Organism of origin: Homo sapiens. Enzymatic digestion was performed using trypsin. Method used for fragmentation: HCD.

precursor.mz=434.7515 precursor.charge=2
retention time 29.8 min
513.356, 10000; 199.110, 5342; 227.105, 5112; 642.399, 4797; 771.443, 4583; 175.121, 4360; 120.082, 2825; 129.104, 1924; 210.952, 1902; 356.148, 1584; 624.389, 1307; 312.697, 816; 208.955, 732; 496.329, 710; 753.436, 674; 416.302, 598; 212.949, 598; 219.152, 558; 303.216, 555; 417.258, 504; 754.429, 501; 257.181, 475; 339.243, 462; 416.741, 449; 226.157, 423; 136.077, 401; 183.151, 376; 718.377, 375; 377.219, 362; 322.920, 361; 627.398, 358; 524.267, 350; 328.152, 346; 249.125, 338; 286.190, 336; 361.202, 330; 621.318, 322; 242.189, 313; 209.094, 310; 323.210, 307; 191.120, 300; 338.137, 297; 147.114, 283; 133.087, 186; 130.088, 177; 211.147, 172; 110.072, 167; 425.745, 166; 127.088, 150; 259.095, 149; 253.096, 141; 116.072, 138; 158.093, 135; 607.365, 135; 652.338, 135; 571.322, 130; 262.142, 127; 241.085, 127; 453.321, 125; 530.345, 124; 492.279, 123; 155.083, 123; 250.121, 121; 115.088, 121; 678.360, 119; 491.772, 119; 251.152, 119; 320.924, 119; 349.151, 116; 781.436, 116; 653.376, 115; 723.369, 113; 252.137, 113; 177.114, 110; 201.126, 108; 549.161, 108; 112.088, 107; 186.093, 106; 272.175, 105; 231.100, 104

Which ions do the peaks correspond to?
175.12,y1 +R
303.22,y2 +K
416.30,y3 +L
513.36,y4 +P
257.18,y4 2+
642.40,y5 +E
771.44,y6 +E
227.11,b2 +PE
356.15,b3 +E
158.09,y1-NH3
286.19,y2-NH3
496.33,y4-NH3
624.39,y5-H2O
312.70,y5-H2O 2+
753.44,y6-H2O
377.22,y6-H2O 2+
209.09,b2-H2O
338.14,b3-H2O
199.11,a2
328.15,a3
425.75,prec-H2O 2+
183.15,internal PL-CO
211.15,internal PL
231.10,internal EE-CO
241.09,internal EE-H2O
242.19,internal LK
259.10,internal EE
339.24,internal PLK
112.09,imm. R-NH3

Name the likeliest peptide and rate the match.
1) PEEPLKR [almost certain]

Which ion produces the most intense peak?
Ion: y4. m/z: 513.356. Corresponds to the last 4 residues (PLKR), charge 1+.

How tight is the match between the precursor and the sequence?
Theoretical m/z 434.7480; mass error +8.1 ppm.

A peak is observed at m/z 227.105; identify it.
The signal at m/z 227.105 is annotated b2: the first 2 residues (PE), charge 1+.

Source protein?
Neutral cholesterol ester hydrolase 1 (NCEH1, Q6PIU2), residues 101 to 107.